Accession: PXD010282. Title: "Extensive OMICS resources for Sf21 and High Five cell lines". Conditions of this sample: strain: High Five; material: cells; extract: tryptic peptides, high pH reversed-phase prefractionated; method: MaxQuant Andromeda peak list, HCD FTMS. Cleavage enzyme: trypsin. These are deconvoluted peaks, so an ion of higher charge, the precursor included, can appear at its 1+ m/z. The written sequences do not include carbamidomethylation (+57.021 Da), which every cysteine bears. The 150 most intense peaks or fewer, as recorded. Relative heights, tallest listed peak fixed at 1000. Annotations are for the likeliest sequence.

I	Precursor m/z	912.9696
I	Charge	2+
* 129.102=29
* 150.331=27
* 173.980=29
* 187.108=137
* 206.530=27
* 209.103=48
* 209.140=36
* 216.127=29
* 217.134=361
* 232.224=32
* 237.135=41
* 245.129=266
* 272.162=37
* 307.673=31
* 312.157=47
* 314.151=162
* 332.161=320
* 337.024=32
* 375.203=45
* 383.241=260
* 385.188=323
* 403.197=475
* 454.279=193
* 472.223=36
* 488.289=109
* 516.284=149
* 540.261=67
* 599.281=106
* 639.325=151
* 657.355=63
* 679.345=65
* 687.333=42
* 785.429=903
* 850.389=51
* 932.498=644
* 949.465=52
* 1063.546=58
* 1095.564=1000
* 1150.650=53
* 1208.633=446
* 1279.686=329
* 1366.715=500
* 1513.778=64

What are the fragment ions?
y3 +HVK: 383.241
y4 +A: 454.279
y7 +PAY: 785.429
y8 +F: 932.498
y9 +Y: 1095.564
y10 +I: 1208.633
y11 +A: 1279.686
y12 +S: 1366.715
y13 +F: 1513.778
b3 +DVP: 312.157
y1-18: 129.102
b6-18: 599.281
a2: 187.108
int(AH): 209.103
int(HV-28): 209.140
int(PF-28): 217.134
int(HV): 237.135
int(PF): 245.129
int(SAI): 272.162
int(PFS-18): 314.151
int(PFS): 332.161
int(PFSA): 403.197
int(PFSAI): 516.284
int(PAYAHV): 639.325
int(PFSAIY): 679.345

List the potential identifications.
DVPFSAIYFPAYAHVK, 99%

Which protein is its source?
Calcium-binding mitochondrial carrier protein Aralar1 isoform X1 (LOC118268110, A0A9R0D309, Spodoptera frugiperda), residues 527 to 542; it is shared, with other genes numbering 1.

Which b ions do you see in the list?
b3.